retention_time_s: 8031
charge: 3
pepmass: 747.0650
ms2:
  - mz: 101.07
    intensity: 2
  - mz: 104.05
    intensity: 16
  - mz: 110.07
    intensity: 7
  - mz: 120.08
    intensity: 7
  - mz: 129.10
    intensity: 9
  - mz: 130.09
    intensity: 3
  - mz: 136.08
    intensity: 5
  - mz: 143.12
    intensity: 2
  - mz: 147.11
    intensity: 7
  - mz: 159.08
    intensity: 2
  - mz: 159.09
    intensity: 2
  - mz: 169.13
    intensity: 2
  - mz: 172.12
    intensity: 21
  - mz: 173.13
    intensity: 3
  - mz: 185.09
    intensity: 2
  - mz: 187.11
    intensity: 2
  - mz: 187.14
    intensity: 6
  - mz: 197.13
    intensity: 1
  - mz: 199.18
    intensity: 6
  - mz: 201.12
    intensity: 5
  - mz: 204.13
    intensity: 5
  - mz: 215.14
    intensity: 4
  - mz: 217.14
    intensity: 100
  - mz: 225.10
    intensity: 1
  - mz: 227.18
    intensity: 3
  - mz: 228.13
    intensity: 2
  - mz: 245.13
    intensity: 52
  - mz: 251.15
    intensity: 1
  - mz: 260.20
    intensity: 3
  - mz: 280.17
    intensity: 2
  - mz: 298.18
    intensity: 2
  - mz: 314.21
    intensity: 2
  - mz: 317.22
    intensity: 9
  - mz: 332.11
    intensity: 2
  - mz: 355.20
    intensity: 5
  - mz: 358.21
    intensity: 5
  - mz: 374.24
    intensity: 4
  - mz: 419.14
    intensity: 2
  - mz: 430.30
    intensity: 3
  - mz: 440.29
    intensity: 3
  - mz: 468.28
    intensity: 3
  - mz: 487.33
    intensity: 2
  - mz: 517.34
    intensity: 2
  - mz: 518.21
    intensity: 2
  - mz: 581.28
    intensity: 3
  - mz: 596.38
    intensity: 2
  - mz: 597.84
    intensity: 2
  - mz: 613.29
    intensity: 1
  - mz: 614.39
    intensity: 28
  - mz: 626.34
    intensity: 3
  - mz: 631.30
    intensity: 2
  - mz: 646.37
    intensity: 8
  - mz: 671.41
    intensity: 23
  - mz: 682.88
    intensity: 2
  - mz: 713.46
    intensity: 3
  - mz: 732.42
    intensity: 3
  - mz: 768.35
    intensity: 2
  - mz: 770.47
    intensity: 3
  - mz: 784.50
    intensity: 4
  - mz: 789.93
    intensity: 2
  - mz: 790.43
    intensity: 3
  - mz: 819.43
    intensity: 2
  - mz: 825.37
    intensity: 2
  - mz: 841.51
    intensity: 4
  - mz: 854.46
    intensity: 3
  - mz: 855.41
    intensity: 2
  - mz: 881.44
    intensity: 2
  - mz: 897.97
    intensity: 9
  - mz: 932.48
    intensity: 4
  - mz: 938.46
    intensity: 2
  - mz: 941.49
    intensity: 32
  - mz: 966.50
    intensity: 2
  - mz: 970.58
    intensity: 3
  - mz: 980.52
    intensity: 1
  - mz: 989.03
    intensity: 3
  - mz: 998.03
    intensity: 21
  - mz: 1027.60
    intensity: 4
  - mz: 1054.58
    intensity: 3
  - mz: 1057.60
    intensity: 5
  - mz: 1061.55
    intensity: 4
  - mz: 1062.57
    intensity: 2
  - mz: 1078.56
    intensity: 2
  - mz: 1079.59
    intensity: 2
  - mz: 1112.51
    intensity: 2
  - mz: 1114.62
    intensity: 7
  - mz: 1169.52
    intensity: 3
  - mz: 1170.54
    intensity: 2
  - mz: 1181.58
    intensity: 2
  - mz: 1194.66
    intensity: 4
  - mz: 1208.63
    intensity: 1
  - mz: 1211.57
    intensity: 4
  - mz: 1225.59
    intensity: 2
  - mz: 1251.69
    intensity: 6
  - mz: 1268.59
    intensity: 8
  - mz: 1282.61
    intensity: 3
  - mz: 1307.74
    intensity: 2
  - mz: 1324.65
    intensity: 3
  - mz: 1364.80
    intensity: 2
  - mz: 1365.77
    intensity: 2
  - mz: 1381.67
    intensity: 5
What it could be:
* MLISSEDVLH[Carbamidomethyl]SWAVPSLGLK: 60%
Neutral mass: 2238.173 Da
Explained peaks:
- immonium M, 104.05
- immonium H, 110.07
- y1-H2O+, 129.10
- y1-NH3+, 130.09
- y1+, 147.11
- immonium W, 159.09
- int. VP-CO, 169.13
- int. IS-CO, 173.13
- int. PS, 185.09
- int. VP, 197.13
- int. LI-CO, 199.18
- int. IS, 201.12
- a2+, 217.14
- int. LI, 227.18
- b2+, 245.13
- y2+, 260.20
- int. PSL-H2O, 280.17
- int. PSL, 298.18
- int. LIS, 314.21
- y3+, 317.22
- int. SED, 332.11
- int. AVPS, 355.20
- b3+, 358.21
- int. SSED, 419.14
- y4+, 430.30
- int. PSLGL, 468.28
- y5+, 517.34
- int. LH[Carbamidomethyl]SW, 581.28
- y6-H2O+, 596.38
- y6+, 614.39
- y11++, 626.34
- y12++, 682.88
- y7+, 713.46
- y13++, 732.42
- y8+, 784.50
- y14++, 789.93
- y14++ M+1, 790.43
- y15++, 854.46
- y16++, 897.97
- y17-H2O++, 932.48
- y17++, 941.49
- y9+, 970.58
- y18-H2O++, 989.03
- y18++, 998.03
- y19++, 1054.58
- y10+, 1057.60
- y11+, 1251.69

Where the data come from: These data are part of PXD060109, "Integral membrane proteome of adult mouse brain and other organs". The sample analysed here came from Mus musculus. Proteolytic enzyme: trypsin.